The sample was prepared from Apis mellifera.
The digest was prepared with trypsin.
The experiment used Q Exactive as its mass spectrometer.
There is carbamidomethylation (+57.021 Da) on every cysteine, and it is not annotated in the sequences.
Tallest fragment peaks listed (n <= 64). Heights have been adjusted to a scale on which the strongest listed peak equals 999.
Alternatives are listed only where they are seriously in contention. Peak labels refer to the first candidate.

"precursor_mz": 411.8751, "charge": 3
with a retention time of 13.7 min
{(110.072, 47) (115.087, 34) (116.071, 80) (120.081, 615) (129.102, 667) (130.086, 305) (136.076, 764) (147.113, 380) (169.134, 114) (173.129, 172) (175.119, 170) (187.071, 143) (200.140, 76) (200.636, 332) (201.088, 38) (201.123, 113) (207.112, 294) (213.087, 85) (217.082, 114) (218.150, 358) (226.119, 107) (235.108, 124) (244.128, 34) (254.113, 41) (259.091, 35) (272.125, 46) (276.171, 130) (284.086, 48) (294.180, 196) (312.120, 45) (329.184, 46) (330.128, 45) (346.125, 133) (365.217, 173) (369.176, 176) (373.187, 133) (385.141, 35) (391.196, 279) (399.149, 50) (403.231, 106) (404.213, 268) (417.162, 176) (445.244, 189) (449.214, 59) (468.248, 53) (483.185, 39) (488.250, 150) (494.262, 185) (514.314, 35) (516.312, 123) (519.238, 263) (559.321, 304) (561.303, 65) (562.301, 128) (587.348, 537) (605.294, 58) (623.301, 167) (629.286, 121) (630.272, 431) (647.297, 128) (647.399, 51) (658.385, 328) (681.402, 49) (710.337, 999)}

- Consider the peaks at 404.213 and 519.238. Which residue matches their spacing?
  The spacing of 115.025 matches aspartate (D), whose residue mass is 115.027.

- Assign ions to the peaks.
    147.113 y1
  218.150 y2
  404.213 y4
  519.238 y5
  647.297 y6
  276.171 b2
  391.196 b3
  488.250 b4
  129.102 y1-H2O
  130.086 y1-NH3
  200.140 y2-H2O
  201.123 y2-NH3
  329.184 y3-H2O
  629.286 y6-H2O
  630.272 y6-NH3
  373.187 b3-H2O
  120.081 imm(F)

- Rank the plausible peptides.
  FKDPVQDGEAK - 0.99

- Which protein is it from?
  H(+)-transporting two-sector ATPase (551093, A0A7M7II03), residues 585 to 595.

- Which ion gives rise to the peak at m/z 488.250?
  Identity of m/z 488.250: b4 - the first 4 residues (FKDP), charge 1+.

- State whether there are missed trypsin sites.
  Missed cleavage count: 1; located after K2.